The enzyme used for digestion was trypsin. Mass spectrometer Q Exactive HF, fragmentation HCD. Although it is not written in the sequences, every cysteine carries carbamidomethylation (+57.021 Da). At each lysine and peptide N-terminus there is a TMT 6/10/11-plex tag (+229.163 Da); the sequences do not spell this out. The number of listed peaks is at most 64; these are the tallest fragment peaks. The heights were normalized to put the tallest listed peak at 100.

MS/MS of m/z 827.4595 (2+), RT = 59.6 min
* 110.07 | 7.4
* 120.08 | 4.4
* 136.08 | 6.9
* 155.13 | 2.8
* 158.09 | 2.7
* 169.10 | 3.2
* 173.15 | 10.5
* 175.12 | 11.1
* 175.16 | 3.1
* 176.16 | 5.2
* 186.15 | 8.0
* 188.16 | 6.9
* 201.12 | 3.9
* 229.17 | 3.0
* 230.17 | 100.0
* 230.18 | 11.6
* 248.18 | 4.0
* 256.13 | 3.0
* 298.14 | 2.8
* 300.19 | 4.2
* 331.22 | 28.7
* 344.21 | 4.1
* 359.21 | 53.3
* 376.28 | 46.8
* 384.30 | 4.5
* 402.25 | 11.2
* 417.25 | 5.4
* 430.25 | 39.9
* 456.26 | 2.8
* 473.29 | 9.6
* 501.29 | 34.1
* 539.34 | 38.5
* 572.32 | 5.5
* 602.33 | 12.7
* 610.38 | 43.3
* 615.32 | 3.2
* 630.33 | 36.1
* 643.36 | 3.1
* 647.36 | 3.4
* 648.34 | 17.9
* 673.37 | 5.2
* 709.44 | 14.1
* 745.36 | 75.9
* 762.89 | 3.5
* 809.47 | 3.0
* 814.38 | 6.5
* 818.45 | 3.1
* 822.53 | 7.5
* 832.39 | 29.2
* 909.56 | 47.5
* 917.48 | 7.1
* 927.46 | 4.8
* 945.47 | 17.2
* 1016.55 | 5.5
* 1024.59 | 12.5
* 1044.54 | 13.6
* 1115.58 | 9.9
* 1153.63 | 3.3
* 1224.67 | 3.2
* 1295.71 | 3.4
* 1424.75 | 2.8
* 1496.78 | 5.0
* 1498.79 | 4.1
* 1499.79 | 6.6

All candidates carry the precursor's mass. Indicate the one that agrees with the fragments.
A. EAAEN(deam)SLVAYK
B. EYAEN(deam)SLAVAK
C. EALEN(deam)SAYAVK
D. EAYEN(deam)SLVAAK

EAAEN(deam)SLVAYK, choice A. Matched b and y ion counts: 19 for A, 3 for B, 7 for C and 5 for D.

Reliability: 0.99
Fragment assignments:
230.17	intact tag
745.36	b5
359.21	b1
909.56	y6
376.28	y1
610.38	y3
430.25	b2
539.34	y2
630.33	b4
501.29	b3
832.39	b6
331.22	a1
945.47	b7
709.44	y4
1044.54	b8
602.33	a4
1024.59	y7
402.25	a2
1115.58	b9
473.29	a3
822.53	y5
917.48	a7
136.08	imm. Y
814.38	b6-H2O
1016.55	a8
927.46	b7-H2O
300.19	internal SLV
201.12	internal SL
1295.71	y10
1153.63	y8
1224.67	y9
818.45	parent-H2O++